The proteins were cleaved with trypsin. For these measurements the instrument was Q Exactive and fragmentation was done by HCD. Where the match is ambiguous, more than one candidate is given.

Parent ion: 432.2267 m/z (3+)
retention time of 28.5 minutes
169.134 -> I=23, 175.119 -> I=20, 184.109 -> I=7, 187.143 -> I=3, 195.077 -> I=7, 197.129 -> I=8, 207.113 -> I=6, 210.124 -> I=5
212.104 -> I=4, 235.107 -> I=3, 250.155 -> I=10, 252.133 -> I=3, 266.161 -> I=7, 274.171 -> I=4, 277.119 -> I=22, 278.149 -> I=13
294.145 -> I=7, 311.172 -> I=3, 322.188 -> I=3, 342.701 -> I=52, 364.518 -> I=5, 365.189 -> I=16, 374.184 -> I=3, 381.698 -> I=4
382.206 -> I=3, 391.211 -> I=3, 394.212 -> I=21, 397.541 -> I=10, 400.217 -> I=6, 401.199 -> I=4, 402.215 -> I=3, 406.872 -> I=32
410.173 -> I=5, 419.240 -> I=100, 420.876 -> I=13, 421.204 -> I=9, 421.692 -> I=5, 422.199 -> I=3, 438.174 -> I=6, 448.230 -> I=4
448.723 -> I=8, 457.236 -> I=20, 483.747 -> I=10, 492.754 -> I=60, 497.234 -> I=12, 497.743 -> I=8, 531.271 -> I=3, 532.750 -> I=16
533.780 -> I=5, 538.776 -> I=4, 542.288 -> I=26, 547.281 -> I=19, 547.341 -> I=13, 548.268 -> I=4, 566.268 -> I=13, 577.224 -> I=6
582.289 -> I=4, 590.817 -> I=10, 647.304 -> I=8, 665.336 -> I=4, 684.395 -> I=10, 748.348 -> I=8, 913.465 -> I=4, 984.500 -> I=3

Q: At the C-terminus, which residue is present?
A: Residue: arginine (R).

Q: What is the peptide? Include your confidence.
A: NPVANDHKPFR
Conf.: near certain, 99%

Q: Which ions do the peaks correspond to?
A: 169.134 int PV-CO, 175.119 y1, 184.109 a2, 195.077 b2-NH3, 197.129 int PV, 210.124 y3++, 212.104 b2, 266.161 int HK, 274.171 y4++, 294.145 b3-NH3, 311.172 b3, 322.188 y2, 342.701 y5++, 382.206 b4, 391.211 y6-H2O++, 394.212 y10+++, 400.217 y6++, 402.215 y3-NH3, 419.240 y3, 438.174 int ANDH, 448.230 y7-H2O++, 448.723 y7-NH3++, 457.236 y7++, 483.747 y8-H2O++, 492.754 y8++, 497.234 int PVAND, 533.780 y9-NH3++, 542.288 y9++, 547.341 y4, 590.817 y10++, 684.395 y5, 913.465 y7, 984.500 y8